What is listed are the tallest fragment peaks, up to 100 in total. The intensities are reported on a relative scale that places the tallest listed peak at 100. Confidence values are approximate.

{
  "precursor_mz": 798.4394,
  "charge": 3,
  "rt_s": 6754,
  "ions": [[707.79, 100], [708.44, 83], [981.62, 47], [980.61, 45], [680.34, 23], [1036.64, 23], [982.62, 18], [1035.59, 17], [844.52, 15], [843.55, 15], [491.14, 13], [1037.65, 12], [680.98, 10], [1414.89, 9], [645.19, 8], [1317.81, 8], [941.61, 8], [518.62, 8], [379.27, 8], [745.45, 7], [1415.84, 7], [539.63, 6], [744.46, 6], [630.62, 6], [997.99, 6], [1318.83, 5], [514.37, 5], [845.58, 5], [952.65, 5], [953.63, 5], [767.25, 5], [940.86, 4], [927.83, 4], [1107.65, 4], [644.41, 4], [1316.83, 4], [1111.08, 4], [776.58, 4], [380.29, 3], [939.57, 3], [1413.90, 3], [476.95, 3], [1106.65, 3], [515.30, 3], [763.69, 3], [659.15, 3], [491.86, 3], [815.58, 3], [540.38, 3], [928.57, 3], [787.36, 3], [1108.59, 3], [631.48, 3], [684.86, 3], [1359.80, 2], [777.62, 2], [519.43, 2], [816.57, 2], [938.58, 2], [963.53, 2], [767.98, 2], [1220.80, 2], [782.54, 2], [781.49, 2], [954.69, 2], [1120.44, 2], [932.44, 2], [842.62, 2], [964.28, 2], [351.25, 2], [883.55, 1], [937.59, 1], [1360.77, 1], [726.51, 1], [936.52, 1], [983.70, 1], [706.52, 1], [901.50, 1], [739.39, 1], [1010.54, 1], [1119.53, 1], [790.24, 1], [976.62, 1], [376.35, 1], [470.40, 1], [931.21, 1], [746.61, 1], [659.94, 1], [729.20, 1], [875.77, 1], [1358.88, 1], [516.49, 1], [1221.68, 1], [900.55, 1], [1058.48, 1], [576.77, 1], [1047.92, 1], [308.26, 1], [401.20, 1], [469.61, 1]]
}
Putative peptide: [+229.1629]-ASLENVHPPIAPPPTEIPER
Confidence: very strong, 99%
Not ruled out: none
PTMs: a TMT 6/10/11-plex tag on the N-terminus | Theoretical neutral mass: 2392.2953 Da | Error: +0.4 ppm | Matched intensity: 40% | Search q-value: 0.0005 | Protein match: E3 ubiquitin-protein ligase Hakai (CBLL1, Q75N03) | Protein positions: 200-219 | Taxon: Homo sapiens
Fragment annotation: y(13)++ at 707.79, b(7) at 980.61, b(11)++ at 680.34, b(18)-H2O++ at 1036.64, y(9) at 1035.59, b(6) at 843.55, b(7)++ at 491.14, y(4) at 514.37, a(7) at 952.65, b(10)++ at 644.41, y(12) at 1316.83, y(13) at 1413.90, y(10) at 1106.65, y(12)++ at 659.15, a(6) at 815.58, y(8) at 938.58, b(7)-NH3 at 963.53

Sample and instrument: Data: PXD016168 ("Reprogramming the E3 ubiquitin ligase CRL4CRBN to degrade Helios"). The sample was sourced from Homo sapiens. Recorded for this sample: run type: fraction series; strain: Jurkat; material: cells; health: T-cell acute lymphoblastic leukemia cell line; time: 4 hours; tmt channels: vehicle (DMSO) x3, ALV1 1 µM, ALV2 1 µM; fraction: 16. Digestion was done with trypsin. The mass spectrometer used was Orbitrap Fusion Lumos, with CID as the fragmentation method. MS2 resolution: low (0.5 m/z tolerance).